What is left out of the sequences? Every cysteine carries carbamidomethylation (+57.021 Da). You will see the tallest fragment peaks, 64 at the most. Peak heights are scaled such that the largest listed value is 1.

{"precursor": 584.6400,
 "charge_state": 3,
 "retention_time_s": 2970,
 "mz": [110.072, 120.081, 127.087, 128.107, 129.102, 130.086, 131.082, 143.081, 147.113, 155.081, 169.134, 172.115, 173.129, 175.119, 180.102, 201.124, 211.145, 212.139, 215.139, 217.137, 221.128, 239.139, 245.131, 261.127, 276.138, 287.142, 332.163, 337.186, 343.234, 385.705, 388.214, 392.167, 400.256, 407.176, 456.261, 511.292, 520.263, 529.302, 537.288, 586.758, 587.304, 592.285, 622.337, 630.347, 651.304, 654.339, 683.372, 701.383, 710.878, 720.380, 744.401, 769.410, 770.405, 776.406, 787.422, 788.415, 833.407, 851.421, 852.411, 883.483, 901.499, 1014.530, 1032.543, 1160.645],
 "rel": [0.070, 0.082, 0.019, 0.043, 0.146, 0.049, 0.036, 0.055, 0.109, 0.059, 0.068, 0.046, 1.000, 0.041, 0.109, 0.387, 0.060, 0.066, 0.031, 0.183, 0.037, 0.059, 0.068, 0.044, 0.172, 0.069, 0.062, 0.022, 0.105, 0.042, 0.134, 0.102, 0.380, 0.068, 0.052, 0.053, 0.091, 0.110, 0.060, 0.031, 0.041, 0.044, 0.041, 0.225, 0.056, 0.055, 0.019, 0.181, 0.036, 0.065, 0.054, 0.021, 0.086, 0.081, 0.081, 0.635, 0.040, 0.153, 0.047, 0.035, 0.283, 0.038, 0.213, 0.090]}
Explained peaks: y1 +K at 147.113, y3 +PV at 343.234, y4 +G at 400.256, y5 +E at 529.302, y6 +T at 630.347, y7 +A at 701.383, y8 +S at 788.415, y9 +I at 901.499, y10 +M at 1032.543, y11 +K at 1160.645, y12^2 +M[+15.9949] at 654.339, y13^2 +I at 710.878, y14^2 +M at 776.406, b2 +SL at 201.124, b3 +M at 332.163, b5 +IM[+15.9949] at 592.285, b6 +K at 720.380, b7 +M at 851.421, y1-H2O at 129.102, y1-NH3 at 130.086, y5-H2O at 511.292, y7-H2O at 683.372, y8-H2O at 770.405, y8-H2O^2 at 385.705, y9-H2O at 883.483, y10-H2O at 1014.530, y12-CH4SO^2 at 622.337, y14-CH4SO^2 at 744.401, b7-CH4SO at 787.422, b7-H2O at 833.407, a2 at 173.129, int(GP-CO) at 127.087, int(GP) at 155.081, int(LM-CO) at 217.137, int(LM) at 245.131, int(IM[+15.9949]) at 261.127, int(M[+15.9949]K) at 276.138, int(MIM[+15.9949]) at 392.167, int(M[+15.9949]KM) at 407.176, int(MIM[+15.9949]K) at 520.263
Proposed peptides: {"SLMIM[+15.9949]KMISATEGPVK": "confident"}
Modified residues: oxidation on M5
Bond coverage: 13 of 15
Organism: Homo sapiens
Residues whose order the peaks leave open: S1-L2, P14-V15

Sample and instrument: The sample is from Homo sapiens. Cleavage enzyme: trypsin. For these spectra the fragmentation method was HCD.